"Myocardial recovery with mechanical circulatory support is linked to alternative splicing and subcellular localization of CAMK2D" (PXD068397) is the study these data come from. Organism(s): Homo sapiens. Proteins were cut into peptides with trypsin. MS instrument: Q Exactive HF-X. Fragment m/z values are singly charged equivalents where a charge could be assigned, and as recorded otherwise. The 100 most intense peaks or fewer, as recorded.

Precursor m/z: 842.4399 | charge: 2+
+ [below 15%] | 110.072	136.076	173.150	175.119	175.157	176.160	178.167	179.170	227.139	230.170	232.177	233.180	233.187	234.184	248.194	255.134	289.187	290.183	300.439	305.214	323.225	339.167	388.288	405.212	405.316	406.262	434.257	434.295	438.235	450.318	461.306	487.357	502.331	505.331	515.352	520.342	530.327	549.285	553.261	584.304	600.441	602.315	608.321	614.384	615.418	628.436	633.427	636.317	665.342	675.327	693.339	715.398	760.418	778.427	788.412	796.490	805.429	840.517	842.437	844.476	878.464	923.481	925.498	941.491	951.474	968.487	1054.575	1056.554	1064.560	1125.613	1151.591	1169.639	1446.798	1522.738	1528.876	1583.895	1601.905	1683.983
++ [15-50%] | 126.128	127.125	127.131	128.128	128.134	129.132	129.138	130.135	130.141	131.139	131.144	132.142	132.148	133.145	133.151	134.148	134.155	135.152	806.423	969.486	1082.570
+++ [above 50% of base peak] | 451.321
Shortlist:
1. (tmtpro)-EDSGLYIC(triox)K(tmtpro)	strong
Modified residues: a TMTpro tag on the N-terminus, trioxidation on C8 and a TMTpro tag on K9; Elemental formula: C60[13C]14H120N12[15N]4O25S; Calculated monoisotopic mass: 1682.8682 Da; Share of listed intensity explained: 88%; Bonds covered: 8 of 8; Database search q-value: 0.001; From protein: Titin (TTN, Q8WZ42); Protein positions: 3687-3695; Protein's organism: Homo sapiens
Fragment ions: reporter = 126.128, reporter = 127.125, reporter = 127.131, reporter = 128.128, reporter = 128.134, reporter = 129.132, reporter = 129.138, reporter = 130.135, reporter = 130.141, reporter = 131.139, reporter = 131.144, reporter = 132.142, reporter = 132.148, reporter = 133.145, reporter = 133.151, reporter = 134.148, reporter = 134.155, reporter = 135.152, immonium Y = 136.076, whole tag = 305.214, a1 = 406.262, b1 = 434.257, y1-17 = 434.295, y1 = 451.321, b2 = 549.285, y2-18 = 584.304, y2 = 602.315, a3 = 608.321, b3 = 636.317, a4 = 665.342, b4-18 = 675.327, b4 = 693.339, y3 = 715.398, a5 = 778.427, b5-18 = 788.412, b5 = 806.423, prec^2 = 842.437, y4 = 878.464, a6 = 941.491, b6-18 = 951.474, b6 = 969.486, a7 = 1054.575, b7-18 = 1064.560, b7 = 1082.570